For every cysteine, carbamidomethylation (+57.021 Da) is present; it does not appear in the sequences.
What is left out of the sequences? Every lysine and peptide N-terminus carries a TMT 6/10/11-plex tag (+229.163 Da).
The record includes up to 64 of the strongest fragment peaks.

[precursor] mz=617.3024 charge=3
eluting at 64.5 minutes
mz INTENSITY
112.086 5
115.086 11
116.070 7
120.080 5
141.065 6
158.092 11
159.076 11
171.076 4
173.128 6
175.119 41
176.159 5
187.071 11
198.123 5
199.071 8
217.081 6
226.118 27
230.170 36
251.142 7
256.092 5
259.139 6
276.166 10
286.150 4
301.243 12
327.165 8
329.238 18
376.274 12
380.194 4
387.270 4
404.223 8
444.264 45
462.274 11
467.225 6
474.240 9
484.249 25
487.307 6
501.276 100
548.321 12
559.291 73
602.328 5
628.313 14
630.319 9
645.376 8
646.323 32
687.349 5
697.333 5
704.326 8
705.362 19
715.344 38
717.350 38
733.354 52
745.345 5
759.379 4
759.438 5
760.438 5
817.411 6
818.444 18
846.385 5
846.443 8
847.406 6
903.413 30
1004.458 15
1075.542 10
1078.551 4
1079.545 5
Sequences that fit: {"VDN(deam)SSLTGESEPQTR": 0.99}
PTMs: deamidation on N3
Formula: C72[13C]4H125N20[15N]O32
Calculated mass: 1848.8904 Da
Error: -2.7 ppm
Bond coverage: 14 of 14
Observed mass: 1848.885 Da
Order not shown by the fragments: none
Peak labels: 501.276 [y4]; 559.291 [b3]; 733.354 [b5]; 444.264 [b2]; 175.119 [y1]; 717.350 [y6]; 715.344 [b5-H2O]; 230.170 [cleaved tag]; 646.323 [b4]; 903.413 [y8]; 226.118 [internal PQ]; 484.249 [y4-NH3]; 705.362 [a5]; 329.238 [b1]; 818.444 [a6]; 1004.458 [y9]; 628.313 [b4-H2O]; 301.243 [a1]; 187.071 [internal GE]; 159.076 [internal TG]; 158.092 [y1-NH3]; 276.166 [y2]; 630.319 [y5]; 199.071 [internal ES-H2O]; 846.443 [b6]; 327.165 [internal PQT]; 404.223 [y3]; 251.142 [y4^2+]; 141.065 [internal TG-H2O]; 217.081 [internal ES]; 259.139 [y2-NH3]; 198.123 [internal PQ-CO]; 846.385 [y7]; 112.086 [immonium R-NH3]

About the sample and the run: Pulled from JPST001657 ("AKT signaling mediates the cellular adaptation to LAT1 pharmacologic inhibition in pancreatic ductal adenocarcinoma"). This sample is of Homo sapiens origin. Recorded for this sample: strain: MIA PaCa-2; material: cells. Digestion: trypsin. MS/MS acquired on Q Exactive.